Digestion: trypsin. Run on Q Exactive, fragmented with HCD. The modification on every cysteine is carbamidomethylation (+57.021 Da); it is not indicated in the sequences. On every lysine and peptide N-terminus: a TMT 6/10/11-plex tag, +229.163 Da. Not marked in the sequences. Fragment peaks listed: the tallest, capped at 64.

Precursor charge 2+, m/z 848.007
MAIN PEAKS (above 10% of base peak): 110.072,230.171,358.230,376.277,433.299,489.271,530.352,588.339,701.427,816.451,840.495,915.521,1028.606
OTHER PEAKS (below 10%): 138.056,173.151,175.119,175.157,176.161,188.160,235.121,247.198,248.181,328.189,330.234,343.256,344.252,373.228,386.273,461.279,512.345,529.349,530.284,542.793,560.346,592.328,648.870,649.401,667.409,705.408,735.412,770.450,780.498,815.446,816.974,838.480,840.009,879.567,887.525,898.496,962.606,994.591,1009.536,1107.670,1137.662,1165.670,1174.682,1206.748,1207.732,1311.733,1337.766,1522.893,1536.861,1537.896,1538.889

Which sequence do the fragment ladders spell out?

The precursor ion at m/z 848.007 carries charge 2+, so its neutral mass is 1693.999 Da.

y series, C-terminal residue first, counted from water plus a proton (19.018):
y1 376.277: +357.259 = K(+229.16)
y2 433.299: +57.022 = G
y3 530.352: +97.053 = P
y4 667.409: +137.057 = H
y5 780.498: +113.089 = L/I
y6 879.567: +99.069 = V
y7 994.591: +115.024 = D
y8 1107.670: +113.079 = L/I
y9 1206.748: +99.078 = V
Intact peptide (MH+) less the final y ion: 488.26 = a gap that could be C(+57.02) + V, or M + Q, after taking off the terminal +229.16

b ions read from the N-terminal end; the starting point is a proton (1.007):
b1 358.230: +357.223 = Q with the terminal +229.16
b2 489.271: +131.041 = M
b3 588.339: +99.068 = V
b4 701.427: +113.088 = L/I
b5 816.451: +115.024 = D
b6 915.521: +99.070 = V
b7 1028.606: +113.085 = L/I
b8 1165.670: +137.064 = H
The gap from the last b ion to the whole peptide (MH+, less water) is 511.33, which corresponds to an unread stretch

QMVIDVLHPGK, calculated mass 1693.995 Da, is the peptide that was matched. These steps cannot tell L from I.

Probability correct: 99%
Annotation: 376.28 is y1, 433.30 is y2, 530.35 is y3, 667.41 is y4, 780.50 is y5, 879.57 is y6, 994.59 is y7, 1107.67 is y8, 1206.75 is y9, 358.23 is b1, 489.27 is b2, 588.34 is b3, 701.43 is b4, 816.45 is b5, 915.52 is b6, 1028.61 is b7, 1165.67 is b8, 512.35 is y3-H2O, 649.40 is y4-H2O, 898.50 is b6-NH3, 330.23 is a1, 461.28 is a2, 560.35 is a3, 887.53 is a6, 1137.66 is a8, 235.12 is internal-HP, 328.19 is internal-VID, 110.07 is immonium H, 230.17 is whole tag